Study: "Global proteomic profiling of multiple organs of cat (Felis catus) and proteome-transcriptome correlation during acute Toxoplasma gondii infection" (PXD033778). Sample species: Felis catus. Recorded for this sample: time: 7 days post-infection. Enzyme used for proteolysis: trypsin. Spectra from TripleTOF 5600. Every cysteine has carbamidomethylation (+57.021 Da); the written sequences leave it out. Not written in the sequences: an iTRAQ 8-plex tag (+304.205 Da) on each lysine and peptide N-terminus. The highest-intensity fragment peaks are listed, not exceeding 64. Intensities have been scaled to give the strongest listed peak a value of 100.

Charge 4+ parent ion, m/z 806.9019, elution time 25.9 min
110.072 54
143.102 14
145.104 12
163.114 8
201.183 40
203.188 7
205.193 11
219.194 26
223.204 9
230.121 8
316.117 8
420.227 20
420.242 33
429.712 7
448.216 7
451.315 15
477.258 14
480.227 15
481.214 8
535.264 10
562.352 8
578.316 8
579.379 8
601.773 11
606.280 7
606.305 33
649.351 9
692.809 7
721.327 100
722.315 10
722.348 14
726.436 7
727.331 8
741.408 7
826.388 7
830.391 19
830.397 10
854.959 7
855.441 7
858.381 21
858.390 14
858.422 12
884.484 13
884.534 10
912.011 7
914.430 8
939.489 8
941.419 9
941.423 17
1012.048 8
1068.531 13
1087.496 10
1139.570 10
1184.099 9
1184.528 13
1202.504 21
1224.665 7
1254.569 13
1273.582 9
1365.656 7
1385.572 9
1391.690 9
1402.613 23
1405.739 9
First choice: DGEDHTQDAELVETRPAGDGTFQK
Confidence: 99%
Calculated monoisotopic mass: 3223.5843 Da; From protein: MHC class I antigen (FLA-I, Q95485); Location: 238-261; Species: Felis catus; Observed mass: 3223.578 Da; Stretches of unproven order: L11-E13, T14-R15, P16-T21
Marked peaks:
110.072: immonium H
316.117: internal-DAE
420.242: b(1)
451.315: y(1)
477.258: b(2)
480.227: b(6)(2+)
562.352: y(2)-NH3
578.316: a(3)
579.379: y(2)
601.773: b(8)(2+)
606.305: b(3)
692.809: b(10)-H2O(2+)
721.327: b(4)
726.436: y(3)
741.408: y(11)(2+)
830.397: a(5)
858.390: b(5)
912.011: y(14)(2+)
914.430: b(14)-NH3(2+)
941.423: b(6)-H2O
1012.048: y(16)(2+)
1087.496: b(7)
1184.099: y(19)(2+)
1184.528: b(8)-H2O
1202.504: b(8)
1224.665: y(9)
1273.582: b(9)
1365.656: y(22)-H2O(2+)
1385.572: b(10)-NH3
1402.613: b(10)